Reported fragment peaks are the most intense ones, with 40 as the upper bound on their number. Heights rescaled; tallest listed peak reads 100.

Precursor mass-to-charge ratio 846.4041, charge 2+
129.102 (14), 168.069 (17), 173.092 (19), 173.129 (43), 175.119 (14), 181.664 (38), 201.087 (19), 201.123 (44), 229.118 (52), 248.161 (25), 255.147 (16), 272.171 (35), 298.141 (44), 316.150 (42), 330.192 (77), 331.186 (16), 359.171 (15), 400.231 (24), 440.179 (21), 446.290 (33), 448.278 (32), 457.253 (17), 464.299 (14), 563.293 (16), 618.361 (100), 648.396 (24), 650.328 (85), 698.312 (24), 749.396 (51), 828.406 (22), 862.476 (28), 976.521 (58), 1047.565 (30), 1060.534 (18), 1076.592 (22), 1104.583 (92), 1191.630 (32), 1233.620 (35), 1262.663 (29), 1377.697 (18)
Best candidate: AENGSEGANLVSYGAPR
Conf.: 0.99
Theoretical neutral mass: 1690.7911 Da; Mass error: +1.5 ppm; Share of listed intensity explained: 39%; From protein: 4-hydroxyphenylalkanoate adenylyltransferase (fadD29, P95141); Protein positions: 402-418; Organism: Mycobacterium tuberculosis; Neutral mass: 1690.794 Da; Stretches of unproven order: A1-E2, N3-S5, G14-A15
Annotation: {"175.119": "y1", "272.171": "y2", "400.231": "y4", "563.293": "y5", "650.328": "y6", "749.396": "y7", "862.476": "y8", "976.521": "y9", "1047.565": "y10", "1104.583": "y11", "1233.620": "y12", "201.087": "b2", "255.147": "y2-NH3", "173.092": "a2"}
Further peaks fit a co-eluting peptide: VESIADGGSQVTVTVTK, charge 2, m/z 845.95; its peaks: b2 229.118, y2 248.161, b3 316.150, y4 448.278, y6 648.396, y11 1076.592, y12 1191.630, y13 1262.663

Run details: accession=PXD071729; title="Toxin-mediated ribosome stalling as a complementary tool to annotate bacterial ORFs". The origin of the sample is Mycobacterium tuberculosis H37Rv. Proteins were digested with trypsin. The instrument in this experiment was Orbitrap Eclipse.